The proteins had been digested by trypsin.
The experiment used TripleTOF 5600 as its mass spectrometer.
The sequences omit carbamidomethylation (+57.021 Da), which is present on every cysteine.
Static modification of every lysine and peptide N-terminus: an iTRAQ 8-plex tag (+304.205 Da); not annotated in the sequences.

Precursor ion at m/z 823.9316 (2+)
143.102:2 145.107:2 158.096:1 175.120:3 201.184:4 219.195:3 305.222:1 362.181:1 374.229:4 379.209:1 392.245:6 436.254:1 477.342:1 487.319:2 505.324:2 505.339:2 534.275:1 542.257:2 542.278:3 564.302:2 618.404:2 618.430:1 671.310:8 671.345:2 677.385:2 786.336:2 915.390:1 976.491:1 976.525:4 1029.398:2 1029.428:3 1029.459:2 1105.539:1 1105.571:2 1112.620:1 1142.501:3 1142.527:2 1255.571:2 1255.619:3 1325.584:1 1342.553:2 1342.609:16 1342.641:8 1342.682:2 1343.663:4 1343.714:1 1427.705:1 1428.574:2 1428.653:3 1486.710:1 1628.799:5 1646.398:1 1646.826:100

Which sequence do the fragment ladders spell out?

The precursor has m/z 823.9316 and charge 2+, which gives a neutral mass of 1645.849 Da.

Beginning at water plus a proton (19.018), read the y ions from the C-terminus:
y1 175.120: +156.102 = R
y3 379.209: +204.089 = tentatively F + G, order unknown
y4 542.278: +163.069 = Y
y5 671.310: +129.032 = E
y6 786.336: +115.026 = D
y7 915.390: +129.054 = E
y8 1029.428: +114.038 = N
y9 1142.501: +113.073 = L/I
Mass difference, last y ion to MH+: 504.35 = a gap, not read here

The b ladder begins at 1.007 (a proton) and is read from the N-terminus:
b1 392.245: +391.238 = S with the terminal +304.21
b2 505.324: +113.079 = L/I
b3 618.404: +113.080 = L/I
b? 976.525: +358.121 = a gap, not read here
b? 1105.571: +129.046 = E

What the steps support is SLLNEDEY(204.089 Da)R; they leave the rest open. Mass does not tell L from I, so L stands for either.

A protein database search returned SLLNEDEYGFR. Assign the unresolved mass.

204.089 = GF (calculated 204.090)
Total: 1645.825 Da calculated, 1645.849 Da from the precursor.

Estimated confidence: confident
Fragment matches: {"y1+": 175.120, "y3+": 379.209, "y4+": 542.278, "y5+": 671.310, "y6+": 786.336, "y7+": 915.390, "y8+": 1029.428, "y9+": 1142.501, "y10+": 1255.619, "b1+": 392.245, "b2+": 505.324, "b3+": 618.404, "b6+": 976.525, "b7+": 1105.571, "y3-NH3+": 362.181, "b2-H2O+": 487.319, "a2+": 477.342, "parent+": 1646.826}